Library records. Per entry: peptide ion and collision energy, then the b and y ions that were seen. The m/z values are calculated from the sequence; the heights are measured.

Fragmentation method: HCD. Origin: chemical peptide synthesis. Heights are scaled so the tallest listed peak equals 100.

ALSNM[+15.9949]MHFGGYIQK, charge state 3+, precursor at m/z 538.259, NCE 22
	147.11 : 1 = y1
	185.13 : 11 = b2
	272.16 : 1 = b3
	275.17 : 1 = y2
	388.26 : 1 = y3
	401.17 : 1 = b7(2+)
	475.25 : 1 = y8(2+)
	533.24 : 1 = b5
	540.77 : 1 = y9(2+)
	551.32 : 1 = y4
	608.34 : 1 = y5
	613.26 : 1 = b11(2+)
	614.29 : 2 = y10(2+)
	665.36 : 1 = y6
	669.80 : 1 = b12(2+)
	671.31 : 6 = y11(2+)
	714.82 : 100 = y12(2+)
	771.37 : 3 = y13(2+)
	801.34 : 1 = b7
	812.43 : 1 = y7
	949.49 : 1 = y8
	1080.53 : 1 = y9

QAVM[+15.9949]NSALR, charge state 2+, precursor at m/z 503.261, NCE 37
	175.12 : 53 = y1
	200.10 : 24 = b2
	288.20 : 17 = y2
	299.17 : 12 = b3
	354.18 : 8 = y6(2+)
	359.24 : 28 = y3
	403.71 : 4 = y7(2+)
	439.23 : 1 = y8(2+)
	446.27 : 51 = y4
	560.32 : 100 = y5
	707.35 : 47 = y6
	718.32 : 5 = b7
	806.42 : 17 = y7
	877.46 : 7 = y8

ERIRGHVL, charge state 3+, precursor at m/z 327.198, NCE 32
	132.10 : 22 = y1
	231.17 : 5 = y2
	278.17 : 17 = b4(2+)
	286.15 : 6 = b2
	306.68 : 33 = b5(2+)
	375.21 : 100 = b6(2+)
	399.24 : 2 = b3
	424.75 : 3 = b7(2+)
	555.34 : 3 = b4
	581.35 : 2 = y5
	612.36 : 35 = b5
	749.42 : 6 = b6

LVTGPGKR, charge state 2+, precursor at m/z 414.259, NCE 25
	175.12 : 3 = y1
	213.16 : 27 = b2
	308.18 : 43 = y6(2+)
	314.21 : 5 = b3
	357.72 : 12 = y7(2+)
	457.29 : 9 = y4
	514.31 : 15 = y5
	615.36 : 100 = y6
	714.43 : 4 = y7

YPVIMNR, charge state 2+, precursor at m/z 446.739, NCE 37
	175.12 : 22 = y1
	261.12 : 10 = b2
	289.16 : 6 = y2
	360.19 : 1 = b3
	365.21 : 8 = y6(2+)
	420.20 : 28 = y3
	533.29 : 100 = y4
	632.35 : 77 = y5
	729.41 : 27 = y6

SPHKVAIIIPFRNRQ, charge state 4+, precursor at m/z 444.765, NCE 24
	147.08 : 3 = y1
	185.09 : 12 = b2
	273.15 : 1 = y6(3+)
	275.16 : 4 = b5(2+)
	310.68 : 9 = b6(2+)
	310.85 : 2 = y7(3+)
	322.15 : 2 = b3
	367.22 : 19 = b7(2+)
	386.24 : 3 = y9(3+)
	409.23 : 58 = y6(2+)
	423.76 : 13 = b8(2+)
	450.25 : 3 = b4
	465.77 : 42 = y7(2+)
	480.31 : 4 = b9(2+)
	485.64 : 3 = y12(3+)
	522.31 : 100 = y8(2+)
	531.32 : 58 = y13(3+)
	563.67 : 13 = y14(3+)
	578.85 : 30 = y9(2+)
	614.37 : 23 = y10(2+)
	620.35 : 8 = b6
	663.90 : 9 = y11(2+)
	727.95 : 5 = y12(2+)
	733.44 : 5 = b7
	846.52 : 2 = b8

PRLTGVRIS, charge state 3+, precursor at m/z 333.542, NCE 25
	106.05 : 10 = y1
	127.58 : 2 = b2(2+)
	184.13 : 6 = b3(2+)
	219.13 : 2 = y2
	234.65 : 12 = b4(2+)
	237.66 : 2 = y4(2+)
	254.16 : 47 = b2
	263.16 : 5 = b5(2+)
	266.17 : 3 = y5(2+)
	312.70 : 1 = b6(2+)
	316.69 : 2 = y6(2+)
	367.25 : 17 = b3
	373.23 : 1 = y7(2+)
	375.24 : 52 = y3
	390.75 : 48 = b7(2+)
	447.29 : 7 = b8(2+)
	451.28 : 45 = y8(2+)
	468.29 : 6 = b4
	474.30 : 26 = y4
	525.31 : 29 = b5
	531.32 : 100 = y5
	624.38 : 2 = b6
	632.37 : 14 = y6
	745.46 : 3 = y7

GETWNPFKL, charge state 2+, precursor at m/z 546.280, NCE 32
	132.10 : 25 = y1
	187.07 : 63 = b2
	260.20 : 62 = y2
	407.27 : 14 = y3
	474.20 : 1 = b4
	480.73 : 1 = b8(2+)
	504.32 : 100 = y4
	588.24 : 3 = b5
	618.36 : 53 = y5
	685.29 : 3 = b6
	804.44 : 25 = y6
	832.36 : 3 = b7
	905.49 : 44 = y7

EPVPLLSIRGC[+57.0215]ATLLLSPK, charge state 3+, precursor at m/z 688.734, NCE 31
	147.11 : 3 = y1
	227.10 : 3 = b2
	244.17 : 15 = y2
	326.17 : 2 = b3
	331.20 : 7 = y3
	444.28 : 2 = y4
	557.37 : 2 = y5
	608.35 : 4 = y11(2+)
	664.89 : 8 = y12(2+)
	708.41 : 41 = y13(2+)
	764.95 : 66 = y14(2+)
	771.50 : 1 = y7
	821.49 : 23 = y15(2+)
	870.02 : 100 = y16(2+)
	919.55 : 11 = y17(2+)
	1059.59 : 1 = y10

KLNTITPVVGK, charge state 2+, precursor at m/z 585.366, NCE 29
	147.11 : 24 = y1
	204.13 : 87 = y2
	242.19 : 19 = b2
	303.20 : 51 = y3
	356.23 : 10 = b3
	384.73 : 6 = b7(2+)
	402.27 : 3 = y4
	434.27 : 3 = b8(2+)
	457.28 : 5 = b4
	499.32 : 63 = y5
	512.31 : 4 = b10(2+)
	570.36 : 16 = b5
	600.37 : 49 = y6
	671.41 : 30 = b6
	713.46 : 28 = y7
	768.46 : 3 = b7
	814.50 : 35 = y8
	867.53 : 59 = b8
	928.55 : 100 = y9
	966.60 : 36 = b9
	1023.62 : 17 = b10
	1041.63 : 61 = y10

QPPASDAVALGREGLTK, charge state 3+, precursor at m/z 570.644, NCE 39
	147.11 : 100 = y1
	226.12 : 20 = b2
	248.16 : 28 = y2
	418.27 : 6 = y4
	472.78 : 13 = y9(2+)
	522.31 : 9 = y10(2+)
	547.31 : 7 = y5
	557.83 : 16 = y11(2+)
	658.86 : 15 = y13(2+)
	694.38 : 19 = y14(2+)
	742.91 : 33 = y15(2+)
	760.43 : 55 = y7
	782.41 : 9 = b16(2+)
	873.52 : 45 = y8
	944.55 : 88 = y9
	1043.62 : 29 = y10
	1114.66 : 23 = y11
	1229.68 : 7 = y12
	1316.72 : 10 = y13
	1387.75 : 8 = y14

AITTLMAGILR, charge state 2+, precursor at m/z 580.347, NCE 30
	175.12 : 9 = y1
	185.13 : 32 = b2
	286.18 : 8 = b3
	288.20 : 7 = y2
	387.22 : 9 = b4
	401.29 : 4 = y3
	458.31 : 37 = y4
	488.29 : 2 = y9(2+)
	500.31 : 4 = b5
	529.35 : 48 = y5
	631.35 : 1 = b6
	660.39 : 100 = y6
	773.47 : 44 = y7
	874.52 : 38 = y8
	975.57 : 70 = y9

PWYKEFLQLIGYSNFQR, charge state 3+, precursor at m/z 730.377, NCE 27
	175.12 : 3 = y1
	284.14 : 10 = b2
	303.18 : 2 = y2
	407.70 : 2 = y6(2+)
	426.21 : 1 = b6(2+)
	436.21 : 1 = y7(2+)
	447.20 : 3 = b3
	450.25 : 2 = y3
	482.75 : 2 = b7(2+)
	492.75 : 5 = y8(2+)
	546.78 : 19 = b8(2+)
	549.29 : 1 = y9(2+)
	564.29 : 6 = y4
	575.30 : 3 = b4
	603.32 : 33 = b9(2+)
	613.32 : 1 = y10(2+)
	651.32 : 18 = y5
	659.86 : 6 = b10(2+)
	688.37 : 3 = b11(2+)
	704.34 : 2 = b5
	769.91 : 1 = b12(2+)
	813.42 : 1 = b13(2+)
	814.38 : 19 = y6
	851.41 : 3 = b6
	871.41 : 100 = y7
	871.96 : 1 = y14(2+)
	953.50 : 5 = y15(2+)
	964.49 : 5 = b7
	984.49 : 32 = y8
	1046.54 : 3 = y16(2+)
	1092.55 : 9 = b8
	1097.57 : 11 = y9
	1205.64 : 12 = b9
	1225.63 : 2 = y10
	1318.72 : 1 = b10
	1375.74 : 1 = b11
	1614.83 : 1 = y13